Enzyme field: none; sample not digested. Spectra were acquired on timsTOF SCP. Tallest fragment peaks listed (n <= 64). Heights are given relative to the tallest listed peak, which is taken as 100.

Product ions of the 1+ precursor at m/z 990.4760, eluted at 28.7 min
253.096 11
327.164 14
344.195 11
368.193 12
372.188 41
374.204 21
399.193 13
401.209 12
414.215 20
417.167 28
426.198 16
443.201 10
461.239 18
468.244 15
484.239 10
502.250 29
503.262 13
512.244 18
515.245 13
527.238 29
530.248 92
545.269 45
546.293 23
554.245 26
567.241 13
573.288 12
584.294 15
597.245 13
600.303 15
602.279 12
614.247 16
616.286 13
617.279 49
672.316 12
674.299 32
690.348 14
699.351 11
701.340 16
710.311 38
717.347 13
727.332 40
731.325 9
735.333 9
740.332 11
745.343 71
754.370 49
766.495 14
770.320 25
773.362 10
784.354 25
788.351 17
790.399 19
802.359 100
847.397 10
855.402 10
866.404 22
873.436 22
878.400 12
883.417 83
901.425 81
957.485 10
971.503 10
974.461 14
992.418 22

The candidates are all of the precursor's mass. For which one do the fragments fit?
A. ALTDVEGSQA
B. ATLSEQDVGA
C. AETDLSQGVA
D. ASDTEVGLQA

The answer is C, AETDLSQGVA. Matched b and y ion counts: 3 for A, 3 for B, 9 for C and 2 for D.

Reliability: 99%
Assignments: y4 (374.204), y5 (461.239), y8 (790.399), b4 (417.167), b5 (530.248), b6 (617.279), b7 (745.343), b8 (802.359), b9 (901.425), y7-17 (672.316), y8-17 (773.362), b5-18 (512.244), b7-18 (727.332), b8-18 (784.354), b9-18 (883.417), a5 (502.250), a7 (717.347), a9 (873.436), internal SQGV (372.188), a5 isotope (503.262)